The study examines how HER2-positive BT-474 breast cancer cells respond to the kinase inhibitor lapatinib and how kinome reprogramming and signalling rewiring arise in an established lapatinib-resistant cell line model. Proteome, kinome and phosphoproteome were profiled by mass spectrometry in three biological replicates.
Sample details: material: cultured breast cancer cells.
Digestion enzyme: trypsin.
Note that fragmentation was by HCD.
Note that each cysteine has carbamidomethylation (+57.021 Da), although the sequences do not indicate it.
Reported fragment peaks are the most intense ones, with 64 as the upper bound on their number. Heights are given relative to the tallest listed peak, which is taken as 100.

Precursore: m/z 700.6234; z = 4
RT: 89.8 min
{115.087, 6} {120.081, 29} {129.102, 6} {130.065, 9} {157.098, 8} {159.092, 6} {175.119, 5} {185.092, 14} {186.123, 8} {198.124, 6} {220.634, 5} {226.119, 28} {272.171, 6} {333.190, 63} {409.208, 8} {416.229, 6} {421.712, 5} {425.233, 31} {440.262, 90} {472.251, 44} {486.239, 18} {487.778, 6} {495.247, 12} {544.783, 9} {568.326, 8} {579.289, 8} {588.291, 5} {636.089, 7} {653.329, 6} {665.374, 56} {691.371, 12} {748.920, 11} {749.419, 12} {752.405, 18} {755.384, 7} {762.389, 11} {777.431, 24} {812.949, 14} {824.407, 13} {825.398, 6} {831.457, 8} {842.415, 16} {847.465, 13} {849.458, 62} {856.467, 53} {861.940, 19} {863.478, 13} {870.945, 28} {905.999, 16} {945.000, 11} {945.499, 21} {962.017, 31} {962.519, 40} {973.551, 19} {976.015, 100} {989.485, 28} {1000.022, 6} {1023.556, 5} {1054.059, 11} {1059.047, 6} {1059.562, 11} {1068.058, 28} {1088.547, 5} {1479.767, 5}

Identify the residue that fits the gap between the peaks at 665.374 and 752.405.
Subtraction gives 87.031, which matches the residue mass of serine (S) (87.032).

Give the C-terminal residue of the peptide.
Arginine, i.e. R.

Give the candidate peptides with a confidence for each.
  SRIDPWSFVSAGPRPSPLPSPQPAPR [confident, 99%]

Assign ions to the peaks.
F immonium at 120.08, int. PS-CO at 157.10, W immonium at 159.09, y1 at 175.12, int. PS at 185.09, int. PQ-CO at 198.12, y4 2+ at 220.63, int. PQ at 226.12, y2 at 272.17, y6 2+ at 333.19, y8-H2O 2+ at 416.23, b7 2+ at 421.71, y8 2+ at 425.23, y4 at 440.26, b4 at 472.25, b8-H2O 2+ at 486.24, b8 2+ at 495.25, b9 2+ at 544.78, y5 at 568.33, b10-H2O 2+ at 579.29, b10 2+ at 588.29, y6 at 665.37, y14 2+ at 748.92, y14 2+ isotope at 749.42, y7 at 752.41, b6 at 755.38, y15 2+ at 777.43, y16 2+ at 812.95, b7-H2O at 824.41, b7 at 842.42, y17-H2O 2+ at 847.47, y8 at 849.46, y17 2+ at 856.47, b16-H2O 2+ at 861.94, b16 2+ at 870.95, y18 2+ at 906.00, b18 2+ at 976.02, b8 at 989.49, b20-H2O 2+ at 1059.05, b20 2+ at 1068.06, b9 at 1088.55

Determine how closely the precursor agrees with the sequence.
Taking 700.6227 as the calculated m/z, the error equals +1.0 ppm.

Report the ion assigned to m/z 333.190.
The annotation at m/z 333.190 is y6 2+, which stands for the last 6 residues (PQPAPR), charge 2+.

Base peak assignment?
m/z 976.015 corresponds to b18 2+, i.e. the first 18 residues (SRIDPWSFVSAGPRPSPL), charge 2+.

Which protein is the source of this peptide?
Mitogen-activated protein kinase kinase kinase 11 (MAP3K11, Q16584), residues 774 to 799.